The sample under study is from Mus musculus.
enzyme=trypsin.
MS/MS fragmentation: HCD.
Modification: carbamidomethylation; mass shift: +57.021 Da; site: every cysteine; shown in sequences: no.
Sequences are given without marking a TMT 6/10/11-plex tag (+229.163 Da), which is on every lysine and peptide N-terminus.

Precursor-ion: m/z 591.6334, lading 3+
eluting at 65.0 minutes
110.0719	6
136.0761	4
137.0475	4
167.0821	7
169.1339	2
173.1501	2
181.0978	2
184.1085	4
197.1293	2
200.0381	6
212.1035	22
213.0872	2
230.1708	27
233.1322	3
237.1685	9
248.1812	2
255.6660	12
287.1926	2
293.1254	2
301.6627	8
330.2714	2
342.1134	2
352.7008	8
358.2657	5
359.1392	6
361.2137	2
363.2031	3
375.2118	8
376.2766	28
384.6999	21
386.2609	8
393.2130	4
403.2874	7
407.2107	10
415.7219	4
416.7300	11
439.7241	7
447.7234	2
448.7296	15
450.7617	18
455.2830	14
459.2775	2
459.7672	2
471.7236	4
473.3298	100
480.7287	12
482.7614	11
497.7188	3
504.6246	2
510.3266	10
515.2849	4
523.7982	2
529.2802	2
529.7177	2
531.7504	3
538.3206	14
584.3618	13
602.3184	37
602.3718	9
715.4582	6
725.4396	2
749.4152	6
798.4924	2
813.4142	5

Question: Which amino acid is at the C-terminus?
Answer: That is lysine (K).

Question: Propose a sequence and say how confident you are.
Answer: GVS(ph)M(ox)PNM(ox)LEPK
Match probability: 99%
Competing matches: none found

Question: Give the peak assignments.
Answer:
y2	473.3298
b4-H3PO4	602.3184
y1	376.2766
intact tag	230.1708
int. PN	212.1035
b3-H3PO4	455.2830
y3-H2O	584.3618
y2²⁺	237.1685
y3	602.3718
b2	386.2609
int. M(ox)PN	359.1392
y4	715.4582
a2	358.2657
b6-H3PO4	813.4142
int. PN-CO	184.1085
b1	287.1926
y5-CH4SO	798.4924